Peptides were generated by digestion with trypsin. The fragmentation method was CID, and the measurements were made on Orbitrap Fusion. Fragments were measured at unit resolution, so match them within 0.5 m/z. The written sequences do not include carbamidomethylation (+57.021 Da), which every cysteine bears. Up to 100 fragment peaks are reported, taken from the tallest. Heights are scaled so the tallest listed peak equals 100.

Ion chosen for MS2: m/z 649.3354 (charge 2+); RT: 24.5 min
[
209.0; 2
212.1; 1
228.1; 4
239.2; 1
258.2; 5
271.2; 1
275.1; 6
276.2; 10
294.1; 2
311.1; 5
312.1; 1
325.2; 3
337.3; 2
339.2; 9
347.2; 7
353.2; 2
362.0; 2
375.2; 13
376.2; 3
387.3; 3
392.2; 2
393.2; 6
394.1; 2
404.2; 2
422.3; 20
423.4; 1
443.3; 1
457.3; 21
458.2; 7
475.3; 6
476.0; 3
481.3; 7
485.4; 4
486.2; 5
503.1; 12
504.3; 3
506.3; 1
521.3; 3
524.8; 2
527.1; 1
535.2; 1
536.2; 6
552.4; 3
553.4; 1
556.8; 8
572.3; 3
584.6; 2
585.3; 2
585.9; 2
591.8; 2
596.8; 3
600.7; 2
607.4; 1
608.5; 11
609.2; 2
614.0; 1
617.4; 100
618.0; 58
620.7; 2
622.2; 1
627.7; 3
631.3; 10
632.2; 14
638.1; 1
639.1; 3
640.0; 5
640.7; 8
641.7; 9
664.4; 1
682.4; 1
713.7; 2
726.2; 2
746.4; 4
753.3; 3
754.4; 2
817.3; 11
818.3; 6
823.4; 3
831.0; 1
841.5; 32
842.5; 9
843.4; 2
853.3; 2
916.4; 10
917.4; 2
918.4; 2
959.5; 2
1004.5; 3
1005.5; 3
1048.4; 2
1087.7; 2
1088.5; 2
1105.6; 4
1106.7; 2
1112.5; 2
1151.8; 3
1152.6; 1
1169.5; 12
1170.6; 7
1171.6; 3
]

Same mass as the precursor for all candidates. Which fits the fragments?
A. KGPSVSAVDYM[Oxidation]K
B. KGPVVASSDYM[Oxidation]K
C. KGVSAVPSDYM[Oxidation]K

Option B. Count of matched b and y ions: 13 for A, 18 for B and 15 for C.

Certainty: 0.99
Ions assigned:
y2-H2O 276.2
y2 294.1
y3 457.3
y3 M+1 458.2
b5 481.3
b6 552.4
b6 M+1 553.4
y10++ 556.8
y4 572.3
y11++ 585.3
y6 746.4
y7 817.3
y7 M+1 818.3
b9-H2O 823.4
b9 841.5
b9 M+1 842.5
y8 916.4
y8 M+1 917.4
b10 1004.5
y11 1169.5
y11 M+1 1170.6